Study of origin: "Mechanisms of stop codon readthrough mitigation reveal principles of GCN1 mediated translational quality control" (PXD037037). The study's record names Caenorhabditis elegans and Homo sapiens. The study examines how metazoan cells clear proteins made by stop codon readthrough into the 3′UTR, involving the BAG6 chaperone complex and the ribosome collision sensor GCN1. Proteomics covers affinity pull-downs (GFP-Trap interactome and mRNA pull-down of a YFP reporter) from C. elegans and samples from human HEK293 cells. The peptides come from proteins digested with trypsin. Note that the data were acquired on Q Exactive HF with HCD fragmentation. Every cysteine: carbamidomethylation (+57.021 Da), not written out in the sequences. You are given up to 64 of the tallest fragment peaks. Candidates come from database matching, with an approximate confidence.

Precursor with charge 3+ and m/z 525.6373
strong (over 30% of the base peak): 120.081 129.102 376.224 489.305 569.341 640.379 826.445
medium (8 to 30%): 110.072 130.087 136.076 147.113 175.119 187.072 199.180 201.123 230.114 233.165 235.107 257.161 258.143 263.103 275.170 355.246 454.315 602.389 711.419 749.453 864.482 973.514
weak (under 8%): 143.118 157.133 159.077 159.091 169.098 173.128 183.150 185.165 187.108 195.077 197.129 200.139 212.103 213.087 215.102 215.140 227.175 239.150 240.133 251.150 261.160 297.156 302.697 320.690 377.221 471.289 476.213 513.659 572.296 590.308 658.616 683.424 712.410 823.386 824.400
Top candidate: RVVVDAADFLLTQK
Estimated confidence: very high
Mods: none
Molecular formula: C71H119N19O21
Theoretical neutral mass: 1573.8828 Da
Mass error: +4.6 ppm
Intensity explained: 79%
Precursor neutral mass: 1573.890 Da
Residues the ladder does not order: R1-V3
Ions assigned: 147.113: y1 +K, 275.170: y2 +Q, 376.224: y3 +T, 489.305: y4 +L, 602.389: y5 +L, 749.453: y6 +F, 864.482: y7 +D, 355.246: b3 +RVV, 454.315: b4 +V, 569.341: b5 +D, 640.379: b6 +A, 320.690: b6++, 711.419: b7 +A, 826.445: b8 +D, 973.514: b9 +F, 129.102: y1-H2O, 130.087: y1-NH3, 257.161: y2-H2O, 258.143: y2-NH3, 471.289: y4-H2O, 239.150: b2-NH3, 120.081: b2-NH3++, 683.424: a7, 159.077: DA-CO internal, 187.072: DA internal, 187.108: VD-CO internal, 197.129: LT-H2O internal, 199.180: LL-CO internal, 212.103: TQ-H2O internal, 215.102: VD internal, 215.140: LT internal, 227.175: LL internal, 230.114: TQ internal, 233.165: FL-CO internal, 235.107: DF-CO internal, 261.160: FL internal, 263.103: DF internal